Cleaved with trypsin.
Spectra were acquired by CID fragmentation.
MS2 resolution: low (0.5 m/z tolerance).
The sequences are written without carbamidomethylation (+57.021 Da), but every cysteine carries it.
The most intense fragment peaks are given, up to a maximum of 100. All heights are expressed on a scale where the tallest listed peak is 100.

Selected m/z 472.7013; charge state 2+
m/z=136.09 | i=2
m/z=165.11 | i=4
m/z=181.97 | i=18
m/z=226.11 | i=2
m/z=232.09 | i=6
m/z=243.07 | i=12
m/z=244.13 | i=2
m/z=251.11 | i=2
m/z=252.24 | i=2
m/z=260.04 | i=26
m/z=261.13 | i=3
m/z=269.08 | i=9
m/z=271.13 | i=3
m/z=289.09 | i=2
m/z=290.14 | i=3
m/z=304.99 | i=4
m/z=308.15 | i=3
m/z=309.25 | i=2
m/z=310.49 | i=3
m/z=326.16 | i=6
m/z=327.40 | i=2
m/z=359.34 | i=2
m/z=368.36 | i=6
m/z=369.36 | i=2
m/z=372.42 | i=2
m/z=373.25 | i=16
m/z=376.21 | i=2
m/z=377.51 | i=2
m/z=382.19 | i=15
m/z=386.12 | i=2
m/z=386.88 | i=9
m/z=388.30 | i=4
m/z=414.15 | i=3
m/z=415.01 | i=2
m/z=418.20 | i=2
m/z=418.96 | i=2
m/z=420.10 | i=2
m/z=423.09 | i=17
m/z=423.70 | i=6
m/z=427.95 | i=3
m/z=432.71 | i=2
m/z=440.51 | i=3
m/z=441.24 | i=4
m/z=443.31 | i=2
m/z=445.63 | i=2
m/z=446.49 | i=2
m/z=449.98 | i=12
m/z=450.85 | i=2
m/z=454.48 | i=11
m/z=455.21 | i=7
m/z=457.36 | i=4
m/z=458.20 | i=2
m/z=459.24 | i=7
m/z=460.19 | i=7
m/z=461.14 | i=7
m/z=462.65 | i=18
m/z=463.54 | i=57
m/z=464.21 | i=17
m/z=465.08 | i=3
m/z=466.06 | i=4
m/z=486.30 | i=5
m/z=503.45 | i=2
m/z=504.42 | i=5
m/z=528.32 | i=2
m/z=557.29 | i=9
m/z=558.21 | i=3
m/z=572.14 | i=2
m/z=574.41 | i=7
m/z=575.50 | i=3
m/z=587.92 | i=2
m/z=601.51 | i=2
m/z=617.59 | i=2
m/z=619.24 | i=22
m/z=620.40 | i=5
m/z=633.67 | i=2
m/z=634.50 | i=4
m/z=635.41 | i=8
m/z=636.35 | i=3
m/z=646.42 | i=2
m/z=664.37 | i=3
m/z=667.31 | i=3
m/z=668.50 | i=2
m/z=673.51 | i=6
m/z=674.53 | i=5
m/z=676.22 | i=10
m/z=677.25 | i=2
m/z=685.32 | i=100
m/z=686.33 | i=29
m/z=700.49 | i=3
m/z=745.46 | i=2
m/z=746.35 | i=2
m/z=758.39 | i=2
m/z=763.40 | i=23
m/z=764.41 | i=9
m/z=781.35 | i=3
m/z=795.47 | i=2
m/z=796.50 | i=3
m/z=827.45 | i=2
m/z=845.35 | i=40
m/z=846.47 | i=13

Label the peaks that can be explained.
y1 +Y	181.97
y2 +S	269.08
y3 +G	326.16
y5 +AC	557.29
y6 +K	685.32
y7 +C	845.35
y7^2+	423.09
b2 +VC	260.04
b4 +KA	459.24
b5 +C	619.24
b6 +G	676.22
b7 +S	763.40
b7^2+	382.19
y3-H2O	308.15
y6-H2O	667.31
b2-NH3	243.07
b4-H2O	441.24
a2	232.09
prec-H2O^2+	463.54
Y immonium	136.09
y5 13C	558.21
b5 13C	620.40
b6 13C	677.25
y6 13C	686.33
b7 13C	764.41
y7 13C	846.47

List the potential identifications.
1. VCKACGSY (prob. 0.99)

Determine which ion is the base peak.
You are looking at y6 at m/z 685.32, which corresponds to the last 6 residues (KACGSY), charge 1+.